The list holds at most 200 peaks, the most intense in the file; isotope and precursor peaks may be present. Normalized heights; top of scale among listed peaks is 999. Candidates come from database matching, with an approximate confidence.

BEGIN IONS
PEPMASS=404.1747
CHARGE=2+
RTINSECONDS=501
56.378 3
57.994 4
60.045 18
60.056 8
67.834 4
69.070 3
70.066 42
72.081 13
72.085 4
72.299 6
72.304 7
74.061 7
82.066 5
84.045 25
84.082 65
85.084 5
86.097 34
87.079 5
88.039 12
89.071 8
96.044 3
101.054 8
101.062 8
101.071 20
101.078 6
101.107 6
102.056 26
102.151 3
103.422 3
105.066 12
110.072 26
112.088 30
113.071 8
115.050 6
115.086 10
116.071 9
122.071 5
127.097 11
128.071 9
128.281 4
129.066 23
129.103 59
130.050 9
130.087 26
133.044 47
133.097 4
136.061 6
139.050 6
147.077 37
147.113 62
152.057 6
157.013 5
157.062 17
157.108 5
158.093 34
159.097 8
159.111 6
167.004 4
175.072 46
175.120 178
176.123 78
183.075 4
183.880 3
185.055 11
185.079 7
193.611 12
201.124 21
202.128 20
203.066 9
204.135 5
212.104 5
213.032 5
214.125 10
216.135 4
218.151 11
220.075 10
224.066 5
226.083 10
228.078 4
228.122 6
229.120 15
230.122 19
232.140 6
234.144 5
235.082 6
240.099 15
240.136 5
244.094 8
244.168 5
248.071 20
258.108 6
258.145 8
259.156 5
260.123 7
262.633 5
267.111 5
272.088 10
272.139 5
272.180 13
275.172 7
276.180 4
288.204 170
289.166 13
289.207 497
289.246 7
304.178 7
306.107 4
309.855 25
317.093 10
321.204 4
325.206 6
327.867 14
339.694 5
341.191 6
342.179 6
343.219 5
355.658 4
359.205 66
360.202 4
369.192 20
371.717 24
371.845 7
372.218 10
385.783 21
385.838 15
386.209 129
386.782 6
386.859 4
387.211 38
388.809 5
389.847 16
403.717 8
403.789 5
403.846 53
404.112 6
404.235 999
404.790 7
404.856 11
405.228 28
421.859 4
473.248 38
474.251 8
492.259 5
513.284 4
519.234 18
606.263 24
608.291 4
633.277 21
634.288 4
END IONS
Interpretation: SSC[Carbamidomethyl]SPGGR
How sure: near certain
Mods: carbamidomethylation on C3; Molecular formula: C29H50N12O13S; Calculated mass: 806.3341 Da; Share of listed intensity explained: 20%; Backbone bonds with an ion: 6 of 7; Protein: Monofunctional C1-tetrahydrofolate synthase, mitochondrial (MTHFD1L, Q6UB35); Position in protein: 59-66; Neutral mass: 806.335 Da
Annotated peaks:
a1 60.045
imm. P 70.066
imm. R-NH3 112.088
imm. C(cam) 133.044
a2 147.077
b2-H2O 157.062
y1-H2O 157.108
y1-NH3 158.093
y1-NH3+i 159.097
b2 175.072
y1 175.120
y4^2 193.611
int PGG 212.104
y5-H2O^2 228.122
y2 232.140
y3-NH3 272.139
y3 289.166
b3-H2O 317.093
y4-NH3 369.192
y4 386.209
y4+i 387.211
y5 473.248
y5+i 474.251
y6 633.277

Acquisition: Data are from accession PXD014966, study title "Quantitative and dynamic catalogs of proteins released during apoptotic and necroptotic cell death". Source organism: Homo sapiens. Experimental condition: time: 3 h; method: label-free. The sample was digested using trypsin. Precursor fragmentation: HCD.